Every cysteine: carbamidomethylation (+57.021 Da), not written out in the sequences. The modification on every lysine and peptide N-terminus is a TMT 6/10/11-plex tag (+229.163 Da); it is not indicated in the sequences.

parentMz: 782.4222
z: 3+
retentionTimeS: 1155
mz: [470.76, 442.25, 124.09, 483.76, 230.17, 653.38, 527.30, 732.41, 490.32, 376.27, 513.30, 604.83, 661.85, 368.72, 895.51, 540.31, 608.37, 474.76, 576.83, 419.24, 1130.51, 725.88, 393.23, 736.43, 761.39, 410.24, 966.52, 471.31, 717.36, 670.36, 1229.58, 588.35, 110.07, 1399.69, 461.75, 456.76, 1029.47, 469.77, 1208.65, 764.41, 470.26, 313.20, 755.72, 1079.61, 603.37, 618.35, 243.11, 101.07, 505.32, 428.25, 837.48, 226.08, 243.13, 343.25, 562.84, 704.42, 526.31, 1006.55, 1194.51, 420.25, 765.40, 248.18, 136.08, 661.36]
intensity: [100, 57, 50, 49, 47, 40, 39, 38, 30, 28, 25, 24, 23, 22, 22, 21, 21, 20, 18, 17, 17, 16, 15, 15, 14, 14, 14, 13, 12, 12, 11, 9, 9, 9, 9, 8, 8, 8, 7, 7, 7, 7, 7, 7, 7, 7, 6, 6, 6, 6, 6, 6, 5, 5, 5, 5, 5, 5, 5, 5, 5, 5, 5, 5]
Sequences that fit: {"LQHQTELENQLEYNK": 0.99}
Mods: only the fixed ones | Elemental formula: C97[13C]8H167N25[15N]2O33 | Mass error: +0.8 ppm | Backbone bonds with an ion: 13 of 14 | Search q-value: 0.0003 | Protein match: Serine/threonine-protein kinase TAO3 (TAOK3, Q9I9E0) | Position in protein: 677-691 | Neutral mass: 2344.245 Da | Residues whose order the peaks leave open: L11-E12
Annotation:
* 101.07 = imm. Q
* 110.07 = imm. H
* 136.08 = imm. Y
* 230.17 = tag ion
* 243.11 = internal NQ
* 243.13 = internal EL
* 343.25 = b1
* 368.72 = b4 2+
* 376.27 = y1
* 410.24 = b5-H2O 2+
* 419.24 = b5 2+
* 471.31 = b2
* 474.76 = b6-H2O 2+
* 483.76 = b6 2+
* 490.32 = y2
* 540.31 = b7 2+
* 604.83 = b8 2+
* 608.37 = b3
* 653.38 = y3
* 661.85 = b9 2+
* 717.36 = b10-NH3 2+
* 725.88 = b10 2+
* 736.43 = b4
* 764.41 = y4-H2O
* 765.40 = y4-NH3
* 837.48 = b5
* 895.51 = y5
* 966.52 = b6
* 1006.55 = y6-NH3
* 1079.61 = b7
* 1208.65 = b8

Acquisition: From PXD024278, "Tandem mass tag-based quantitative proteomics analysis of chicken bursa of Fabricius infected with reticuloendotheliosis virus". This sample is of Gallus gallus origin. The sample: strain: specific-pathogen-free chicken; material: bursa of Fabricius; fraction: 8. Digestion of the proteins employed trypsin. Spectra from Q Exactive Plus, fragmentation method HCD.